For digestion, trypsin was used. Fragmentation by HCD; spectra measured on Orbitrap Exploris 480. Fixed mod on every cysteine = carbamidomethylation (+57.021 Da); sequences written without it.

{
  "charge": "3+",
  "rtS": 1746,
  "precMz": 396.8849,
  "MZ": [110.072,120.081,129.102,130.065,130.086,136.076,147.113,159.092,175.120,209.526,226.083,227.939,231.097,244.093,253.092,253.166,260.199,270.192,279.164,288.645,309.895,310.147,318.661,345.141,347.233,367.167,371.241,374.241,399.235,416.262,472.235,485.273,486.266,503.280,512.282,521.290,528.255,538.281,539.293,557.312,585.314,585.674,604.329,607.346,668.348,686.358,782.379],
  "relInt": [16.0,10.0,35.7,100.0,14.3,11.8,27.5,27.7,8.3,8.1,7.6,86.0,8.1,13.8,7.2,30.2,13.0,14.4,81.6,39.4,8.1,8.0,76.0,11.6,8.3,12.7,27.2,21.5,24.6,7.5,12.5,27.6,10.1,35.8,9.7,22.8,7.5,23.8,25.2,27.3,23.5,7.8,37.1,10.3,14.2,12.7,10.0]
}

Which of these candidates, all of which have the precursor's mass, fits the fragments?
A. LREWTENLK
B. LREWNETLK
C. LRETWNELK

It's A: LREWTENLK. Counting the matched b and y ions gives 10 for A, 7 for B and 7 for C.

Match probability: 0.99
Annotation: 129.102 y1-H2O, 130.086 y1-NH3, 147.113 y1, 159.092 imm. W, 253.166 b2-NH3, 260.199 y2, 270.192 b2, 345.141 int. TEN, 371.241 a3, 374.241 y3, 399.235 b3, 485.273 y4-H2O, 503.280 y4, 538.281 y8²⁺, 585.314 b4, 604.329 y5, 668.348 b5-H2O, 686.358 b5